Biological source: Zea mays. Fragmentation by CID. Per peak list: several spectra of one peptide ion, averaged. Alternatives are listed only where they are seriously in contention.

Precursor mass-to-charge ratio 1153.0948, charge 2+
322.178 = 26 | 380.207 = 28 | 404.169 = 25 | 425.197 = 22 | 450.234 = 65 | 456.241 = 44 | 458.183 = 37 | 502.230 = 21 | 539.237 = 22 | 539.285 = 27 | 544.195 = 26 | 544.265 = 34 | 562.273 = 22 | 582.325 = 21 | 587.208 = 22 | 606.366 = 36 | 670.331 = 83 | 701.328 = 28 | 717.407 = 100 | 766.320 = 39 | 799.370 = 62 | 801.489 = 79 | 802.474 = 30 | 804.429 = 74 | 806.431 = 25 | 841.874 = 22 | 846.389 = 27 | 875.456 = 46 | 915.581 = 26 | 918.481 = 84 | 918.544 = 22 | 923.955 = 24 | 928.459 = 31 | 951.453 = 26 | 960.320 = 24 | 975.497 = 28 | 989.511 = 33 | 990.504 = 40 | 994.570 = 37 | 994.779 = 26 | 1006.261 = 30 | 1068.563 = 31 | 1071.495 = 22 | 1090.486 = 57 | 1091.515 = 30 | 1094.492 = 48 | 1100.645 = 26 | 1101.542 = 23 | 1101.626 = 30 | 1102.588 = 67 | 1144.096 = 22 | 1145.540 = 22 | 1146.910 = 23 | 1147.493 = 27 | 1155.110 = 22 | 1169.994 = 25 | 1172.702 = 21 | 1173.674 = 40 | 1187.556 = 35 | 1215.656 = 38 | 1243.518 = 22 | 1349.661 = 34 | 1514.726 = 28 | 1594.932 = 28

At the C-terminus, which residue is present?
Arginine, i.e. R.

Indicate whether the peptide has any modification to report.
No, nothing to report.

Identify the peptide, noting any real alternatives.
DNDLVLEQYLLANSPGIAGFR
Conf.: high

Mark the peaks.
322.178  y2
450.234  y4
458.183  b4
539.237  b5-H2O
670.331  b6
717.407  y7
799.370  b7
804.429  y8
918.481  y9
989.511  y10
990.504  y10 13C
1090.486  b9
1102.588  y11
1144.096  parent-H2O 2+
1215.656  y12

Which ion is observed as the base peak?
m/z 717.407 is y7: the last 7 residues (PGIAGFR), charge 1+.